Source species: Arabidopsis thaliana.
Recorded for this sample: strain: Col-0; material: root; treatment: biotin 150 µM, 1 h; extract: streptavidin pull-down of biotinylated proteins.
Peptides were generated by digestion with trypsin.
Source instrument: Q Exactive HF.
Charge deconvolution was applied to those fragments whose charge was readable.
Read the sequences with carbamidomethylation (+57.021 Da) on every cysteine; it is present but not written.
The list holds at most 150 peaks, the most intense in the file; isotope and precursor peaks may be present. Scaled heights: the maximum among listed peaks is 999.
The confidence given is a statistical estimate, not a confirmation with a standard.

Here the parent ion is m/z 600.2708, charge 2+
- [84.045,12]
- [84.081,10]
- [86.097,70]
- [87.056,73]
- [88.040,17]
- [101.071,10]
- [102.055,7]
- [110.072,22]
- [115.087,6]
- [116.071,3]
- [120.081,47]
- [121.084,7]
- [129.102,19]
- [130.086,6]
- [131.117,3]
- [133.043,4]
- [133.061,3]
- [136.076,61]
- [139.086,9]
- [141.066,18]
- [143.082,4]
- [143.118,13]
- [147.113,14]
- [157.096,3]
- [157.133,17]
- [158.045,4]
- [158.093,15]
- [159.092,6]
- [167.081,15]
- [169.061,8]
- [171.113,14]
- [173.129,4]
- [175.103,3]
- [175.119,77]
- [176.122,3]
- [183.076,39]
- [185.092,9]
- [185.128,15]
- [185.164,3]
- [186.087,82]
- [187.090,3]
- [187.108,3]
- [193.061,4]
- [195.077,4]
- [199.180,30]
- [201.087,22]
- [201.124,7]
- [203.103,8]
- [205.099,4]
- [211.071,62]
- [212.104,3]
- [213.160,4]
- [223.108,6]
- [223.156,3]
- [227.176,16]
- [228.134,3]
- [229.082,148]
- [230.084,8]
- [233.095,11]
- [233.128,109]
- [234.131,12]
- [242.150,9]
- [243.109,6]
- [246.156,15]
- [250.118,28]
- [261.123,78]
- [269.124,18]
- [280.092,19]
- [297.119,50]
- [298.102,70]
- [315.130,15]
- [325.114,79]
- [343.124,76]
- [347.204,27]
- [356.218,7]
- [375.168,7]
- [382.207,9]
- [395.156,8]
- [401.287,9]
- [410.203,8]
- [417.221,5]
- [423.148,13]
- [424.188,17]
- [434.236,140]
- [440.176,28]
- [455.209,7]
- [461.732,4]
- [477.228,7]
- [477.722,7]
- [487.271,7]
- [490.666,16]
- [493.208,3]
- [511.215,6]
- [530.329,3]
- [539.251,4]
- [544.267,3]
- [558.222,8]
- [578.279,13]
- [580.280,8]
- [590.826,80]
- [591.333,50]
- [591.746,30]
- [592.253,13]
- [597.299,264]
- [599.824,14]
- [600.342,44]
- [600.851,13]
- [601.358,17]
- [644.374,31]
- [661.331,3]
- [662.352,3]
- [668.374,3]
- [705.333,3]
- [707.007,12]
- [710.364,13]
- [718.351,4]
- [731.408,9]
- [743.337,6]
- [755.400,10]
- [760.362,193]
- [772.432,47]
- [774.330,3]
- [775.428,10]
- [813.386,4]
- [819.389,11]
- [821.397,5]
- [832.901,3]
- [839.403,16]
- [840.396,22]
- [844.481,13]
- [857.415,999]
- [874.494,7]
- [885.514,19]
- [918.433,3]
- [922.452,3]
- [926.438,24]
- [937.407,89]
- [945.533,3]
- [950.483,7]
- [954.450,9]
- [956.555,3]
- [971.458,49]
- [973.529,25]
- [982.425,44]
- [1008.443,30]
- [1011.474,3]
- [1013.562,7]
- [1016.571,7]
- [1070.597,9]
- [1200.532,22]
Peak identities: y1 +R at 175.119; y2 +A at 246.156; y3 +T at 347.204; y4 +S at 434.236; y5 +Y at 597.299; y6 +Y at 760.362; y7 +P at 857.415; y8 +N at 971.458; b1 +[Formyl]-E at 158.045; b2 +A at 229.082; b3 +N at 343.124; b4 +P at 440.176; y1-NH3 at 158.093; y6-NH3 at 743.337; y7-H2O at 839.403; y7-NH3 at 840.396; y8-H2O 2+ at 477.228; y8-NH3 2+ at 477.722; b2-H2O at 211.071; b3-H2O at 325.114; b4-NH3 at 423.148; a2 at 201.087; a3 at 315.130; internal AN at 186.087; internal NP at 212.104; internal PY-CO at 233.128; internal PY at 261.123; internal NPY at 375.168; internal PYY at 424.188; internal PYYS at 511.215; imm. E-H2O at 84.045; imm. N at 87.056; imm. E at 102.055; imm. Y at 136.076; y1 13C at 176.122; internal AN 13C at 187.090; b2 13C at 230.084; internal PY-CO 13C at 234.131
Peptide call: [Formyl]-EANPYYSTAR
Est. probability: 80%
Not ruled out: something unlisted - 20%
Observed mass: 1198.527 Da